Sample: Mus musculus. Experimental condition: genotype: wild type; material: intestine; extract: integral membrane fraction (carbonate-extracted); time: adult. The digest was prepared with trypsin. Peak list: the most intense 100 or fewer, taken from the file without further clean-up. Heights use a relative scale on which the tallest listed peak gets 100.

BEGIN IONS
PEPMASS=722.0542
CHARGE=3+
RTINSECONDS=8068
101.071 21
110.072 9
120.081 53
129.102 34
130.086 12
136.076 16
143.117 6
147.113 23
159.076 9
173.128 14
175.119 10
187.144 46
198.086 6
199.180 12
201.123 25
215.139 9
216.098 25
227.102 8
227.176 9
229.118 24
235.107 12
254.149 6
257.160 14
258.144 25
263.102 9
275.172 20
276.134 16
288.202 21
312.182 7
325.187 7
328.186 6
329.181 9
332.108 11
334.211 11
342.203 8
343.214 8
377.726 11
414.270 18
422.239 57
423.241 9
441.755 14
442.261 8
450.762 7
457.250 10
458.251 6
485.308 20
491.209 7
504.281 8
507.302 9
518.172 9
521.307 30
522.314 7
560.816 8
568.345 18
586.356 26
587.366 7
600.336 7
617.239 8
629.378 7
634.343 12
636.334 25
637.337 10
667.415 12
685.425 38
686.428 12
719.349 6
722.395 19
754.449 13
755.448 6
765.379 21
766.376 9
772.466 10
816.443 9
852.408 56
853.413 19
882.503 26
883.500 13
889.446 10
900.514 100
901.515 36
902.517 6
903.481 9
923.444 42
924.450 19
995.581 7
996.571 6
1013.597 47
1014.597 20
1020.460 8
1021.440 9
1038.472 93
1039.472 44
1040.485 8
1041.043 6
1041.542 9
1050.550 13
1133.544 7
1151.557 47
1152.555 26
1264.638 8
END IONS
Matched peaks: y1 +K (147.11), y2 +Q (275.17), y3 +F (422.24), y4 +V (521.31), y5 +D (636.33), y6 +E (765.38), y7 +S (852.41), y8 +A (923.44), y9 +D (1038.47), y10 +L (1151.56), y11 +I (1264.64), b4 (414.27), b5 +A (485.31), b6 +T (586.36), b7 +V (685.43), b7++ (343.21), b9 +SQ (900.51), b9++ (450.76), b10 +I (1013.60), b10++ (507.30), y1-H2O (129.10), y1-NH3 (130.09), y2-H2O (257.16), y2-NH3 (258.14), y4-NH3 (504.28), y9-H2O (1020.46), y9-NH3 (1021.44), y10-H2O (1133.54), b6-H2O (568.35), b7-H2O (667.42), b7-H2O++ (334.21), b8-H2O (754.45), b8-H2O++ (377.73), b9-H2O (882.50), b9-H2O++ (441.76), b10-H2O (995.58), b10-NH3 (996.57), int AS (159.08), int TV-CO (173.13), int SQ-H2O (198.09), int IL-CO (199.18), int TV (201.12), int SQ (216.10), int IL (227.18), int LD (229.12), int FQ (276.13), int SQI (329.18), int SED (332.11), int ILD (342.20), Q immonium (101.07), F immonium (120.08), y3 isotope (423.24), b9-H2O++ isotope (442.26), y4 isotope (522.31), y5 isotope (637.34), b7 isotope (686.43), b8-H2O isotope (755.45), y6 isotope (766.38), y7 isotope (853.41), b9-H2O isotope (883.50), b9 isotope (901.52), b9 2nd isotope (902.52), y8 isotope (924.45), b10 isotope (1014.60), y9 isotope (1039.47), y10 isotope (1152.56)
ID: KTAIATVSQILDASEDVFQK (99%)
PTMs: none | Share of listed intensity explained: 80% | Source protein: Adhesion G-protein coupled receptor G7 (Adgrg7, Q8BM96) | Location: 201-220 | Species: Mus musculus | Neutral mass: 2163.141 Da | Order taken from the database: K1-I4, S8-Q9